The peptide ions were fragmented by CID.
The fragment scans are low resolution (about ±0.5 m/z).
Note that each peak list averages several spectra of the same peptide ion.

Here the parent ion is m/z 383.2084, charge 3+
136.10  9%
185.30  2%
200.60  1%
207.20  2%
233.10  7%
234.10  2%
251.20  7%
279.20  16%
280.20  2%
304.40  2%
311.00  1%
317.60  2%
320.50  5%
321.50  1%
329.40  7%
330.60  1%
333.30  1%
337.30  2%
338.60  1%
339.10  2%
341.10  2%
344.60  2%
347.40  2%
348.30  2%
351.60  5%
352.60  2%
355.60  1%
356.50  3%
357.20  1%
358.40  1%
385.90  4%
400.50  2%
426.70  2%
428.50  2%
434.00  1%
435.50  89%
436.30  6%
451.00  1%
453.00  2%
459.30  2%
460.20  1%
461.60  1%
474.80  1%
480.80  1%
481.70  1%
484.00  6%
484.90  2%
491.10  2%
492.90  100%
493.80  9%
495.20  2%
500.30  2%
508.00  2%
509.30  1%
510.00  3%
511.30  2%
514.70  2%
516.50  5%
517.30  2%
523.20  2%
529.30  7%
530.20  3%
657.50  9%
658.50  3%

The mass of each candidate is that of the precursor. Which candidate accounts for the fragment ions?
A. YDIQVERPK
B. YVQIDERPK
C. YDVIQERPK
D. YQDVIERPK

C fits best. The number of matched b and y ions is 7 for A, 5 for B, 11 for C and 7 for D.

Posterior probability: 99%
Fragment assignments: imm(Y) = 136.10 | a2+ = 251.20 | b2+ = 279.20 | y5++ = 329.40 | y6++ = 385.90 | y3+ = 400.50 | y7++ = 435.50 | y8++ = 492.90 | y4+ = 529.30 | y4+ M+1 = 530.20 | y5+ = 657.50 | y5+ M+1 = 658.50